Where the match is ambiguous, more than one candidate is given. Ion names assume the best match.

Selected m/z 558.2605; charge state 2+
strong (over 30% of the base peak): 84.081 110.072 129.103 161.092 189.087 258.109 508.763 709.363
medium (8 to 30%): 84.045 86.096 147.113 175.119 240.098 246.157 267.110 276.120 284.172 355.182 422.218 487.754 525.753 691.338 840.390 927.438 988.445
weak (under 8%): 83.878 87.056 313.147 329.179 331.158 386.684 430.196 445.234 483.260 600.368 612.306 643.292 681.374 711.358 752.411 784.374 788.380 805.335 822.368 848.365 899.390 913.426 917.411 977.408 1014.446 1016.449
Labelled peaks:
84.045: imm E-H2O
84.081: imm K-NH3
110.072: imm H
129.103: y1-H2O+
147.113: y1+
161.092: a2+
189.087: b2+
258.109: b3-H2O+
276.120: b3+
284.172: y2+
355.182: y6++
612.306: y5+
709.363: y6+
927.438: y8+
Putative peptide: TSSMPEQAHK (0.99)
Modifications: none
Molecular formula: C45H74N14O17S
Precursor mass error: -1.1 ppm
Matched intensity: 64%
Protein's organism: Mus musculus
Observed mass: 1114.506 Da

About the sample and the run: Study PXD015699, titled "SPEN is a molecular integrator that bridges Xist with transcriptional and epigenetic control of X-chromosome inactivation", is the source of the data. Origin (species): Mus musculus. The proteins were cleaved with trypsin. Acquired on Q Exactive HF-X with HCD.